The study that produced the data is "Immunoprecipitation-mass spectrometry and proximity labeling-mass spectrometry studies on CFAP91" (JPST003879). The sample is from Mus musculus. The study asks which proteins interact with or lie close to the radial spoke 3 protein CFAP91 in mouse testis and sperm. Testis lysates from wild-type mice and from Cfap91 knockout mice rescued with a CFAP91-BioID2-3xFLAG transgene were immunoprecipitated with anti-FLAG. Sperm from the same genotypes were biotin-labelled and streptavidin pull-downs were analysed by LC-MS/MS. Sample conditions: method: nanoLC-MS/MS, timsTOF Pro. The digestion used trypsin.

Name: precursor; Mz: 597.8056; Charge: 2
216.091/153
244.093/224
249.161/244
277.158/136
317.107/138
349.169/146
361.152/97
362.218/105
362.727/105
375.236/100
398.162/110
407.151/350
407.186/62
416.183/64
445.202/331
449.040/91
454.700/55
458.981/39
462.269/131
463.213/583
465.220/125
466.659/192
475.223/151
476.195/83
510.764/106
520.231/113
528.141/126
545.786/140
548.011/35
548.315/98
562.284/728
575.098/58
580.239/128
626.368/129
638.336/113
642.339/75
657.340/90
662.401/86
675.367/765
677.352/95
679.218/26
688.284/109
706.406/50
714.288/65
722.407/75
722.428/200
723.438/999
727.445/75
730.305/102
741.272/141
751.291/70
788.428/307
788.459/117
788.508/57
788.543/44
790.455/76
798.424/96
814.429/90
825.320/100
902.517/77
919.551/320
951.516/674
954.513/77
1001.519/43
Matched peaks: b2 at 244.093 | internal GGSD at 317.107 | y3 at 349.169 | b3 at 407.151 | y5-H2O at 445.202 | y5 at 463.213 | b4 at 520.231 | y6 at 562.284 | y7 at 675.367 | y8 at 788.459 | y9 at 951.516
Sequence: [Carbamidomethyl]-GEYILVGGSDK
Confidence in the match: 70%
Precursor neutral mass: 1193.597 Da